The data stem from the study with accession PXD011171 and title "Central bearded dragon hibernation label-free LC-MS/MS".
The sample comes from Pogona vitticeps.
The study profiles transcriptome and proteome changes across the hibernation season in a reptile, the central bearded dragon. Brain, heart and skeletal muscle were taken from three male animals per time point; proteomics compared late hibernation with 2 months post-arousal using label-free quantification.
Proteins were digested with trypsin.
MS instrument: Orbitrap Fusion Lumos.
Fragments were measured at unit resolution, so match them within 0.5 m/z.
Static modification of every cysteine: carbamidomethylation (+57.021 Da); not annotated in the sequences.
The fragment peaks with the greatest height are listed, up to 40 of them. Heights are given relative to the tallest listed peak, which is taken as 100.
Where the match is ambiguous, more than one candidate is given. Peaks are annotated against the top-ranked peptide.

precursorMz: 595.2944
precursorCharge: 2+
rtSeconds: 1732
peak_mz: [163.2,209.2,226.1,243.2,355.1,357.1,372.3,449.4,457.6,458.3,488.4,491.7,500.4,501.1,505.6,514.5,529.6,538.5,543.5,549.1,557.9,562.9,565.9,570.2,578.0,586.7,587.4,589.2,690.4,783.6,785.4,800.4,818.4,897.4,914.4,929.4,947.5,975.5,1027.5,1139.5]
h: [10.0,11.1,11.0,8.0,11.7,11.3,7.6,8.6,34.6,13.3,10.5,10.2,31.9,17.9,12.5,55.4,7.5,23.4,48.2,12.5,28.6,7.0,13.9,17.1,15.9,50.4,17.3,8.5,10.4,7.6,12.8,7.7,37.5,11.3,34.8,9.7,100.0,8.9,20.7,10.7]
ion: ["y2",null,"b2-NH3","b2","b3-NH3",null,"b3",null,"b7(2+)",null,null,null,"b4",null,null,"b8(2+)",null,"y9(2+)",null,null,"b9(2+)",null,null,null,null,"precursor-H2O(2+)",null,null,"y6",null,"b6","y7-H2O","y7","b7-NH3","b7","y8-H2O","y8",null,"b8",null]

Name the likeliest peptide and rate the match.
NKEQREEISG
P(correct): 0.99
Alternative assignments: none

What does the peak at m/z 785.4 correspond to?
The signal at m/z 785.4 is annotated b6: the first 6 residues (NKEQRE), charge 1+.

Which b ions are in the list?
b2, b3, b4, b6, b7, b8 and b9.

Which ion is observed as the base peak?
Ion: y8. m/z: 947.5. Corresponds to the last 8 residues (EQREEISG), charge 1+.